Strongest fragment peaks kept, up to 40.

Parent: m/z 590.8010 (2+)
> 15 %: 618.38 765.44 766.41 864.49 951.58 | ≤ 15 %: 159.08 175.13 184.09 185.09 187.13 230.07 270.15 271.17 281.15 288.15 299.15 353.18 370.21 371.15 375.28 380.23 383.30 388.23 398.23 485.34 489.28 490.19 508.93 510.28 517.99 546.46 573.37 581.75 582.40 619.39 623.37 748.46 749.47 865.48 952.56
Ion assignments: 175.13 = y1, 230.07 = b3, 270.15 = y2-H2O, 288.15 = y2, 299.15 = b4-H2O, 375.28 = y3, 383.30 = y6++, 388.23 = a5, 398.23 = b5-H2O, 489.28 = y4, 490.19 = y4 13C, 618.38 = y5, 619.39 = y5 13C, 748.46 = y6-NH3, 749.47 = y6-NH3 13C, 765.44 = y6, 766.41 = y6 13C, 864.49 = y7, 865.48 = y7 13C, 951.58 = y8, 952.56 = y8 13C
Call: AGTSVFENSIR (0.99)
PTMs: none
Monoisotopic mass: 1179.5884 Da
Intensity explained: 78%
Backbone bonds with an ion: 8 of 10
Precursor neutral mass: 1179.587 Da
Stretches of unproven order: A1-T3

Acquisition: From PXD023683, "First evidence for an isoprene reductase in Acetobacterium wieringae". Sample details: organism: enrichment culture (Acetobacterium wieringae and Comamonas sp.); material: cells; medium: H2/bicarbonate minimal medium; treatment: no isoprene; time: 10 days. The proteins were cleaved with trypsin. The measurements used Orbitrap Fusion Lumos as the mass spectrometer and HCD for fragmentation. Fragment masses are of low resolution, good to about 0.5 m/z.